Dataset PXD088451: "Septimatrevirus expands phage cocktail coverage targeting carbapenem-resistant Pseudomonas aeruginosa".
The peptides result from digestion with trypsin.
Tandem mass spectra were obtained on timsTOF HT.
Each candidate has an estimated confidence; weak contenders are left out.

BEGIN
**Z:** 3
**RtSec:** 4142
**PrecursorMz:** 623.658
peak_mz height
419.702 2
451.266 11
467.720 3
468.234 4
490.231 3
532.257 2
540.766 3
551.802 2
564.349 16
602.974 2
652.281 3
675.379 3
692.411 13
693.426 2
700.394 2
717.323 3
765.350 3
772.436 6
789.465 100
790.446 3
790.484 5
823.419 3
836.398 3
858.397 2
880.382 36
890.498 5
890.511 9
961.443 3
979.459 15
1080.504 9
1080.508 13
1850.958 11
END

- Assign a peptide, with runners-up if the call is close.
  YSHTYLDVTPQIIYR 99%

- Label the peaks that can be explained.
  789.465 (y6); 880.382 (b7); 564.349 (y4); 979.459 (b8); 692.411 (y5); 451.266 (y3); 1080.504 (b9); 890.511 (y7); 772.436 (y6-NH3); 765.350 (b6); 961.443 (b8-H2O); 675.379 (y5-NH3); 652.281 (b5); 490.231 (b8++)

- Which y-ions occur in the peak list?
  y3, y4, y5, y6 and y7.

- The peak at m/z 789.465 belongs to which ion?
  For m/z 789.465, the assignment is y6: the last 6 residues (PQIIYR), charge 1+.

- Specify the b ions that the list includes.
  b5, b6, b7, b8 and b9.